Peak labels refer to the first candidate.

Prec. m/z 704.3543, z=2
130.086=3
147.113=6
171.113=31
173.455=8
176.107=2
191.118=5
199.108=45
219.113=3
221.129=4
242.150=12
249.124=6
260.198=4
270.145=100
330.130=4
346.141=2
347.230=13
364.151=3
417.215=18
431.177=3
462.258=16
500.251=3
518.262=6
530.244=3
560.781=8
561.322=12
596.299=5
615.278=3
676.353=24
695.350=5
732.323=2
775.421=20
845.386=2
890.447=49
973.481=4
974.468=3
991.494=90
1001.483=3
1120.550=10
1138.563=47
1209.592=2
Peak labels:
- y1-NH3, 130.086
- y1, 147.113
- a2, 171.113
- int(AF-CO), 191.118
- b2, 199.108
- int(AF), 219.113
- int(FT-CO), 221.129
- a3, 242.150
- int(FT), 249.124
- y2, 260.198
- b3, 270.145
- int(DVD), 330.130
- int(FTD-H2O), 346.141
- y3, 347.230
- int(FTD), 364.151
- b4, 417.215
- int(TDVD), 431.177
- y4, 462.258
- b5-H2O, 500.251
- b5, 518.262
- y10-H2O^2, 560.781
- y5, 561.322
- y11-H2O^2, 596.299
- b6-H2O, 615.278
- y6, 676.353
- p-H2O^2, 695.350
- y7, 775.421
- y8, 890.447
- y9-H2O, 973.481
- y9-NH3, 974.468
- y9, 991.494
- y10-H2O, 1120.550
- y10, 1138.563
- y11, 1209.592
Plausible peptides:
- [+27.9949]-GLAFTDVDVDSIK - very likely, 90%
PTMs: formylation on the N-terminus
Molecular formula: C62H98N14O23
Matched intensity: 97%
Cleavages seen: 11 of 12
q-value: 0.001
Observed mass: 1406.694 Da
Order not fixed by the main ion series: G1-L2

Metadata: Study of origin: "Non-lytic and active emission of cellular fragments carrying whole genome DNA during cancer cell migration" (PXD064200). Species sampled: Mus musculus. The proteins underwent trypsin digestion. Acquired on Orbitrap Fusion.